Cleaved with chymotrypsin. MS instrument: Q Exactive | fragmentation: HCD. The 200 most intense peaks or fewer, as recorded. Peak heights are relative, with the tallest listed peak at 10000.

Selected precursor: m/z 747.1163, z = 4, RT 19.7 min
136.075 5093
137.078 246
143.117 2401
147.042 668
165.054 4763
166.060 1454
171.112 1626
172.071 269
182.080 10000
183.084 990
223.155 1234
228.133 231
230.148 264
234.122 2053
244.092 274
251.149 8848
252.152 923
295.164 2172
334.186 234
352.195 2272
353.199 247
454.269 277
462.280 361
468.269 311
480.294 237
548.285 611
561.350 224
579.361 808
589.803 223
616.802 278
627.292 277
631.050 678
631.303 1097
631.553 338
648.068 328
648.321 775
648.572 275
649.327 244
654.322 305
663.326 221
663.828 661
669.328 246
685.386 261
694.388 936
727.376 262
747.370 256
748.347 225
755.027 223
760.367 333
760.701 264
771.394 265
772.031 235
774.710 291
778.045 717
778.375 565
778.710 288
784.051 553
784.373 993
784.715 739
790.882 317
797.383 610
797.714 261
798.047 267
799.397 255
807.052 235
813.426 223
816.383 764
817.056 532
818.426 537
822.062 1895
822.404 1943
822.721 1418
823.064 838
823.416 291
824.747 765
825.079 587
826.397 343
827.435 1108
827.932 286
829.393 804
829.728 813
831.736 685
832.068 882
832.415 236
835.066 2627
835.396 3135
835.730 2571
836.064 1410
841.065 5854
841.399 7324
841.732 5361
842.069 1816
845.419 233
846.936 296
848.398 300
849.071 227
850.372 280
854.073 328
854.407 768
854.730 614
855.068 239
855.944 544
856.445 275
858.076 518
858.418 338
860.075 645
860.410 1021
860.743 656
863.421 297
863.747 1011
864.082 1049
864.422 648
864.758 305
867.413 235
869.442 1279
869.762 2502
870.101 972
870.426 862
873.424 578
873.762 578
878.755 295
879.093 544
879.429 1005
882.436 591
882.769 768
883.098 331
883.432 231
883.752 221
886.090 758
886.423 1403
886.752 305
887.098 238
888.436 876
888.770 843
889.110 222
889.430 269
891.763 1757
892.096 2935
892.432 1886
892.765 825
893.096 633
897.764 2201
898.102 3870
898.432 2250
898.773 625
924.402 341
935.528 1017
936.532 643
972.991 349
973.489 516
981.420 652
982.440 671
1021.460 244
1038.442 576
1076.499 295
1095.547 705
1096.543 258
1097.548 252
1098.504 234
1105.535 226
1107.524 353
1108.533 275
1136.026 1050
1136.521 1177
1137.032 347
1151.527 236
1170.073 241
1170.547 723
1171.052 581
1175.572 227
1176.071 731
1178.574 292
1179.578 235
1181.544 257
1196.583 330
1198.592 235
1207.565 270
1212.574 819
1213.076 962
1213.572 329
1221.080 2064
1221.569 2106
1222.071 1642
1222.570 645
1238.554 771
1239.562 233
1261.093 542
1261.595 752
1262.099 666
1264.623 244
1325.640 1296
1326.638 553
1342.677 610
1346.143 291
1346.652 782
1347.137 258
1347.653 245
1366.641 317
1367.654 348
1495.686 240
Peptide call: SDRVYVMGGSQLGPRGERVDVLTVECY (25%)
Fragment ions: imm. Y (136.075), imm. Y M+1 (137.078), y1 (182.080), y1 M+1 (183.084), y10-H2O^2 (589.803), y11-H2O^2 (654.322), y11^2 (663.326), y14^2 (818.426), y7 (826.397), y15^2 (846.936), b17-H2O^2 (886.423), b18^2 (973.489), y10-H2O (1178.574), y10-H2O M+1 (1179.578), y10 (1196.583), y23^2 (1264.623), y11 (1325.640), y11 M+1 (1326.638), b25-NH3^2 (1342.677)